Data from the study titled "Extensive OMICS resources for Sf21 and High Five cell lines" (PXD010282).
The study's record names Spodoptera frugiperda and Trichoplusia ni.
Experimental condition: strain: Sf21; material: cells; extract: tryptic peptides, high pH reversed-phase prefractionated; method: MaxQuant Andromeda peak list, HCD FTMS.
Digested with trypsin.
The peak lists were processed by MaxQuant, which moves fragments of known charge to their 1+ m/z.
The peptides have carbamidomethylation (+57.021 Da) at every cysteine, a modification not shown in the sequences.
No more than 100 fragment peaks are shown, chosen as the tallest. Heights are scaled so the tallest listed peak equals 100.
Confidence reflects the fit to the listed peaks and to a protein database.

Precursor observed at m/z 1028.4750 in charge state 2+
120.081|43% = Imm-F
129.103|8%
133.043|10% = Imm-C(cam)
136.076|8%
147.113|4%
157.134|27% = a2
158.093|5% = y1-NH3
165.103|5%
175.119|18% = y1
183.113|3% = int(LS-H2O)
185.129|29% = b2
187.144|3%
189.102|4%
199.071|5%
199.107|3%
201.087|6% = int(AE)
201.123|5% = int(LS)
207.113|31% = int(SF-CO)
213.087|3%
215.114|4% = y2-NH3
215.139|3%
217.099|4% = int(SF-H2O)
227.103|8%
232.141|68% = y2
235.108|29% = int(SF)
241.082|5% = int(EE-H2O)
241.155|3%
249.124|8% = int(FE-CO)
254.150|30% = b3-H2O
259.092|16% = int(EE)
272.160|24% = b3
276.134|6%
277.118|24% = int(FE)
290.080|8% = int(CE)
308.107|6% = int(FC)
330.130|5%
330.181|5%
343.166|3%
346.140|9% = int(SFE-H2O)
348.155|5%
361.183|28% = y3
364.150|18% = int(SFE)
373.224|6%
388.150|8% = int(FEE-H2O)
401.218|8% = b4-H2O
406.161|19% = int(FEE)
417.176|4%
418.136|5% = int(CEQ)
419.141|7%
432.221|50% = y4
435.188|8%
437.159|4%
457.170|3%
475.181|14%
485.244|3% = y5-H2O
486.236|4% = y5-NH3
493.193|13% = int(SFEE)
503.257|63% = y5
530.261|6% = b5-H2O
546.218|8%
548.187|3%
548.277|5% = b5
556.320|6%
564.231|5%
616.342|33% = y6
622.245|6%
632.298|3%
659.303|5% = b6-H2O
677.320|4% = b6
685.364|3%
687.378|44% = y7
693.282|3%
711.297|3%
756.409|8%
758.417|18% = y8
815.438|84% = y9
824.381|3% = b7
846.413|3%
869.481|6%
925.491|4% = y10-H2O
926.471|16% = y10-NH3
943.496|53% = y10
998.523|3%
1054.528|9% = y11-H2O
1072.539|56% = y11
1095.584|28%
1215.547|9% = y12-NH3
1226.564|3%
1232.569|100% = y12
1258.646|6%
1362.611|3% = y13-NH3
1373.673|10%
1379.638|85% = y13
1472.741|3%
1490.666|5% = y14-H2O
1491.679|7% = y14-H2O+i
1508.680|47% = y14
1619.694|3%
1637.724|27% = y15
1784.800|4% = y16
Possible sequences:
1. ALSFEEFCEQGAALAAEGR (99%)
PTMs: only the fixed ones
Formula: C88H134N24O31S
Precursor mass error: -0.6 ppm
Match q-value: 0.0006